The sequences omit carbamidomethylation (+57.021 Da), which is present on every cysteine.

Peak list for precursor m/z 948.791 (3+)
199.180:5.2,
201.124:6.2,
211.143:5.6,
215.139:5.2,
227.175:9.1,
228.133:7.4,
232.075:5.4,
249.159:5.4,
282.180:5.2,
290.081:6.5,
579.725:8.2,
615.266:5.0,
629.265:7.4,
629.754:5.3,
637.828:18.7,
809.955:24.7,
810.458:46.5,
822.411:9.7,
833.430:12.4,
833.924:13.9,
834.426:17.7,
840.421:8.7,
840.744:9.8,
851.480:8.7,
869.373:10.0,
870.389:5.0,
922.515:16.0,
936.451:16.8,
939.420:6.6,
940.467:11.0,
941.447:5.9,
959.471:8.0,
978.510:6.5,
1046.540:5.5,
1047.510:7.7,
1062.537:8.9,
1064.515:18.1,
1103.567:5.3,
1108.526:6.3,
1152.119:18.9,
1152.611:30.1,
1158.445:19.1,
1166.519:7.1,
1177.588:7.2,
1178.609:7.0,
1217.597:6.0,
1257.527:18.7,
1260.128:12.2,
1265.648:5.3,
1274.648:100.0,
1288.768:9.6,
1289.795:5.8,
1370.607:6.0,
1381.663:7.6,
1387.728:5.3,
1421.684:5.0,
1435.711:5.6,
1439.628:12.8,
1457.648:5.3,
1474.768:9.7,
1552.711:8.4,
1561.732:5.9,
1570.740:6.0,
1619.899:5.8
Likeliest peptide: ENHPYEVCEVISLPIQNGNEAYLR, probability 90%
Mods: only the fixed ones
Monoisotopic mass: 2843.3548 Da
Explained intensity: 40%
Taxon: Nasonia vitripennis
Observed mass: 2843.351 Da
Order not shown by the fragments: E1-V7, C8-E9, G18-R24
Explained peaks:
579.725	b9²⁺
629.265	b10²⁺
637.828	y11²⁺
822.411	y7
869.373	b7
936.451	y8
1064.515	y9
1158.445	b9
1177.588	y10
1257.527	b10
1274.648	y11
1370.607	b11
1387.728	y12
1439.628	b12-H2O
1457.648	b12
1474.768	y13
1552.711	b13-H2O
1570.740	b13

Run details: Species sampled: Nasonia vitripennis. Digestion was done with trypsin. Source instrument: Q Exactive HF.